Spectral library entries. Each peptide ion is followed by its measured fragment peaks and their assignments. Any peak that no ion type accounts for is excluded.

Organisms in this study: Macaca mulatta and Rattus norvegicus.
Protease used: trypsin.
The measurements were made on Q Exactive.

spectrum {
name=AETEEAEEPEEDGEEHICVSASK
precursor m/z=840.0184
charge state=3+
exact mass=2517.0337
| m/z | I(rel) | Annotation |
| ----- | ----- | ----- |
| 173.092 | 471 | a2 |
| 201.086 | 767 | b2 |
| 234.144 | 194 | y2 |
| 258.143 | 274 | int(VSA) |
| 284.122 | 272 | b3-18 |
| 302.133 | 236 | b3 |
| 305.182 | 99 | y3 |
| 312.116 | 414 | int(EEA-18) |
| 330.128 | 327 | int(EEA) |
| 342.128 | 253 | int(ETE-18) |
| 356.144 | 235 | int(EEP) |
| 360.138 | 188 | int(ETE) |
| 392.212 | 245 | y4 |
| 413.165 | 287 | b4-18 |
| 431.175 | 110 | b4 |
| 471.170 | 307 | int(PEED) |
| 542.210 | 102 | b5-18 |
| 560.218 | 186 | b5 |
| 594.286 | 282 | y6 |
| 631.252 | 92 | b6 |
| 707.370 | 195 | y7 |
| 815.353 | 999 | y15^2 |
| 844.428 | 191 | y8 |
| 870.871 | 272 | y16-18^2 |
| 979.914 | 188 | y18^2 |
| 1274.550 | 103 | y12 |
| 1403.600 | 191 | y13 |
| 1629.695 | 284 | y15 |
}
Probability: 99%